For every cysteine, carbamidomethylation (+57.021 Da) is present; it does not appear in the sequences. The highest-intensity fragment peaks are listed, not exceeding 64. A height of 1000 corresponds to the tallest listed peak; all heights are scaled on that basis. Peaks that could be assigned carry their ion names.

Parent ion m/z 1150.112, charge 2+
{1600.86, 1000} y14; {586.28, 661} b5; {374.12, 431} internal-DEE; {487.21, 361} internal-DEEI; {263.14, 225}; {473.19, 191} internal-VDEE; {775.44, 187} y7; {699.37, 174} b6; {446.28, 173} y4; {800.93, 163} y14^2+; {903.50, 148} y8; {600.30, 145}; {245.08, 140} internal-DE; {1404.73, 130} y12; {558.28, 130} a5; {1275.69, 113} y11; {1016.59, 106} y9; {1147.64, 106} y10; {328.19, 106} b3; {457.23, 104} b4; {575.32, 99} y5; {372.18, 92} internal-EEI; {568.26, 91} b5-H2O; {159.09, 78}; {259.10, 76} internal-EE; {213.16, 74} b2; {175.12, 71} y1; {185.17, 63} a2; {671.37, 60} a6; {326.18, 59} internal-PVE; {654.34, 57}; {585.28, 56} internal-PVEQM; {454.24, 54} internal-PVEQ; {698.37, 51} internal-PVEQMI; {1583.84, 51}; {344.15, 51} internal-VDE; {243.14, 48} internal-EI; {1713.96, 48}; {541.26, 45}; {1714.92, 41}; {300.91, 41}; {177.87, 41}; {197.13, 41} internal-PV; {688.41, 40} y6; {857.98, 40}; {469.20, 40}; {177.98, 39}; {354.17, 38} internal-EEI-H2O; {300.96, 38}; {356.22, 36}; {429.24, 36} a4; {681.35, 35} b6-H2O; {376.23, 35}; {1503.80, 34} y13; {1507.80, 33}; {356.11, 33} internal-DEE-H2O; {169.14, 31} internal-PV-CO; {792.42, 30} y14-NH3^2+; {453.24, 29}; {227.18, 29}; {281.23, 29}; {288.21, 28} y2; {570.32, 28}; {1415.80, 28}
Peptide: IVDEEIPVEQMIQSLEGTIR (0.99)
Modified residues: none
Monoisotopic mass: 2298.1777 Da
Intensity explained: 83%
Stretches of unproven order: I1-V2, G17-T18

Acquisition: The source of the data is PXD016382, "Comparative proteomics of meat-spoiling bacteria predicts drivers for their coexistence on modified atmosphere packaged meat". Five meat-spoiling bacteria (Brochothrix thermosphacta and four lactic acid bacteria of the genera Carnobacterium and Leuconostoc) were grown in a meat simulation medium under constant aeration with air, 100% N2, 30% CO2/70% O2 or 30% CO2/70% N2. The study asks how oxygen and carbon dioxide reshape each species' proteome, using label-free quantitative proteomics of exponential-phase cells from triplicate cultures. Experimental condition: material: bacterial cells; medium: meat simulation medium; time: exponential growth phase. Protease used: trypsin. Run on Q Exactive HF-X, fragmented with HCD.